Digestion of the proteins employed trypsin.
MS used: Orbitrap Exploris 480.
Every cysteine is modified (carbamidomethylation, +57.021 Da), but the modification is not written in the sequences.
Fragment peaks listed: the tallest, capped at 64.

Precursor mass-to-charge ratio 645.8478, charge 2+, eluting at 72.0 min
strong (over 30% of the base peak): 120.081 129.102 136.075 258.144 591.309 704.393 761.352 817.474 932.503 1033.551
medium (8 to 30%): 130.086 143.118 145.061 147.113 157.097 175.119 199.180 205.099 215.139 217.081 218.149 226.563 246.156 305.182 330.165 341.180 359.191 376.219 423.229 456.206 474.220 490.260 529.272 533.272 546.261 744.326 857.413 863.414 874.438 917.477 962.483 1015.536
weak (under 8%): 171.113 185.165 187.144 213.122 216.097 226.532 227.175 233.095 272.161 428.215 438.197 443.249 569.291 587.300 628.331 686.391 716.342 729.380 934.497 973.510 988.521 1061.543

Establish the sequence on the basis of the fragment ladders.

The precursor is at m/z 645.8478, its charge is 2+, and its neutral mass is 1289.681 Da.

y fragments, read from the C-terminus, starting with one water and one proton (19.018):
y1 147.113: +128.095 = K
y2 218.149: +71.036 = A
y3 305.182: +87.033 = S
y4 376.219: +71.037 = A
y5 490.260: +114.041 = N
y6 591.309: +101.049 = T
y7 704.393: +113.084 = L/I
y8 817.474: +113.081 = L/I
y9 932.503: +115.029 = D
y10 1033.551: +101.048 = T
Gap between the last y ion and the whole peptide (MH+): 257.14 = maybe E + K, or R + T; order not shown

b-ion ladder, read starting at the N-terminus, from a single proton (1.007):
b2 145.061: +144.054 = maybe G + S; order not shown
b3 258.144: +113.083 = L/I
b4 359.191: +101.047 = T
b5 474.220: +115.029 = D
b6 587.300: +113.080 = L/I

Partial sequence: [gap 144.054]LTDLLTNASAK. Mass does not tell L from I, so L stands for either.

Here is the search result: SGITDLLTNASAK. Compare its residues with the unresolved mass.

SG weighs 144.053, for the gap of 144.054.
Its calculated mass is 1289.683 Da, and the precursor gives 1289.681.

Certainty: 99%
Peak assignments:
ion	m/z
y1+	147.113
y2+	218.149
y3+	305.182
y4+	376.219
y5+	490.260
y6+	591.309
y7+	704.393
y8+	817.474
y9+	932.503
y10+	1033.551
b2+	145.061
b3+	258.144
b4+	359.191
b5+	474.220
b6+	587.300
y1-H2O+	129.102
y1-NH3+	130.086
y10-H2O+	1015.536
b4-H2O+	341.180
b5-H2O+	456.206
b6-H2O+	569.291
int. GI-CO	143.118
int. GI	171.113
int. IT-CO	187.144
int. LL-CO	199.180
int. IT	215.139
int. TN	216.097
int. TD	217.081
int. LL	227.175
int. GIT	272.161
int. ITD	330.165
int. ITDL	443.249
Likely also present: SKEEELFVVLNTANDAR [z=3] - y1+ 175.119, y2+ 246.156, y5+ 546.261, b6+ 716.342, y7+ 761.352, b7+ 863.414, y8+ 874.438, b8+ 962.483, y9+ 973.510, b9+ 1061.543